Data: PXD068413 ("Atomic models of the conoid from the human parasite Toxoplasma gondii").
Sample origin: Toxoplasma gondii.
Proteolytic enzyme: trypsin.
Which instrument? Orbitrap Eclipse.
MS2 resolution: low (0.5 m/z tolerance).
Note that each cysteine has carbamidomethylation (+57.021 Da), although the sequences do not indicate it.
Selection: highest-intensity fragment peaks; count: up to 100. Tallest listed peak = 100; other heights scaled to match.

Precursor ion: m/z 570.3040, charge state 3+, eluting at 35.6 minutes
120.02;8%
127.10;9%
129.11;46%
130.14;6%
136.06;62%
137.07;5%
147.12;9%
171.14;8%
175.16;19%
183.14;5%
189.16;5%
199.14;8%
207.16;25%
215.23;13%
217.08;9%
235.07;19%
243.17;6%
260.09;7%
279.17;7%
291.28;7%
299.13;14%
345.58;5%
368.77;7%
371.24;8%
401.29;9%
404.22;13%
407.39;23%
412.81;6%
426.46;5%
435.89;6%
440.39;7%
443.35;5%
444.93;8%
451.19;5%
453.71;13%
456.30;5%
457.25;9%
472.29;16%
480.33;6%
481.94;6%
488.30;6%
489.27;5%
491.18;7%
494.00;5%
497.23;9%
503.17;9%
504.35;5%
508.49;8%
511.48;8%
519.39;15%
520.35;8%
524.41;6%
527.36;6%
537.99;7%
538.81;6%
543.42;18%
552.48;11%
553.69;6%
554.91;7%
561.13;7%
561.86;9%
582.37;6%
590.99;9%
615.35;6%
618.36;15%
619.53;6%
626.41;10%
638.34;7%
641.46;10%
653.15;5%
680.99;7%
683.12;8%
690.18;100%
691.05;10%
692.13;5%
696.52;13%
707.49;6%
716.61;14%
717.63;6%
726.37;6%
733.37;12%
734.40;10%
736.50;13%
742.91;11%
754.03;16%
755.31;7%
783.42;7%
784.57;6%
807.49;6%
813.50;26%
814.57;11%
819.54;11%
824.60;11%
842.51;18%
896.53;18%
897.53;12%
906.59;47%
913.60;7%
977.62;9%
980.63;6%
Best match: AMKPTAEGVKEYLGSK, 0.99
Modified residues: none
Error: +2.1 ppm
Source protein: Alkyl hydroperoxide reductase/ Thiol specific antioxidant/ Mal allergen, putative (TGME49_217890, A0A125YNG8)
Residues: 181-196
Species: Toxoplasma gondii
Neutral mass: 1707.890 Da
Order taken from the database: A6-E7, G8-V9, E11-Y12, G14-S15
Fragment matches: 129.11 y1-H2O, 136.06 imm. Y, 147.12 y1, 175.16 a2, 217.08 y2-NH3, 291.28 y3, 404.22 y4, 443.35 b9++, 503.17 y14+++, 590.99 y11++, 641.46 y12++, 690.18 y13++, 696.52 y6, 754.03 y14++, 819.54 y15++, 824.60 y7, 906.59 y8-NH3, 980.63 y9